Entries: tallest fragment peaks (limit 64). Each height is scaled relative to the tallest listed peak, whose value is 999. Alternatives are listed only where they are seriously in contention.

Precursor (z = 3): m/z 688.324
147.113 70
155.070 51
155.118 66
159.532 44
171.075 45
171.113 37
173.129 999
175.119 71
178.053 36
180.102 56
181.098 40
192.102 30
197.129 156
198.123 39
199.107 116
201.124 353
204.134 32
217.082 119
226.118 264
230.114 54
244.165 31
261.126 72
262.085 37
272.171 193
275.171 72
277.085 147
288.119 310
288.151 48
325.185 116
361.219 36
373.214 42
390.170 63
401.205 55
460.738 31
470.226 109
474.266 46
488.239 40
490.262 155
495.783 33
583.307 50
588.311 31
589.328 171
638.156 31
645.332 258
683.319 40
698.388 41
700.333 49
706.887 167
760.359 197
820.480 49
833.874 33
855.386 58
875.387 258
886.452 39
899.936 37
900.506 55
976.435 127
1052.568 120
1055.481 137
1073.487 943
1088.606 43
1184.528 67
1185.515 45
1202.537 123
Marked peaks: y(1) at 175.119, y(2) at 272.171, y(4) at 474.266, y(5) at 588.311, y(6) at 645.332, y(7) at 760.359, y(8) at 875.387, y(9) at 976.435, y(10) at 1073.487, y(11) at 1202.537, b(2) at 201.124, b(5) at 488.239, y(10)-H2O at 1055.481, y(11)-H2O at 1184.528, b(5)-H2O at 470.226, b(6)-H2O at 583.307, a(2) at 173.129, internal PT-CO at 171.113, internal PT-H2O at 181.098, internal PT at 199.107, internal SE at 217.082, internal LM[+15.9949] at 261.126, internal M[+15.9949]E at 277.085, internal SEA at 288.119, internal LM[+15.9949]E at 390.170, internal SEAL at 401.205
Sequence: TVSEALLM[+15.9949]EPTDDGNTTPR
Confidence in the match: confident, 99%
Competing matches: n/a
Mods: oxidation on M8
Calculated mass: 2061.9525 Da
Share of listed intensity explained: 66%
From protein: SPARC-like protein 1 (SPARCL1, Q14515)
Organism: Homo sapiens
Observed mass: 2061.950 Da

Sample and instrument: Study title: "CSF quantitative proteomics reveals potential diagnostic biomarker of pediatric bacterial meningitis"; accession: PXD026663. The biological source of the sample is Homo sapiens. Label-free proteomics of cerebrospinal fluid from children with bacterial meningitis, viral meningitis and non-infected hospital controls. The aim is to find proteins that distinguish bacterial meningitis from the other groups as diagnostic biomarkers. Recorded for this sample: material: cerebrospinal fluid. The protease used was trypsin. Measurements were performed with Q Exactive as the instrument. Fragments with a clear isotope pattern were recalculated as singly charged ions.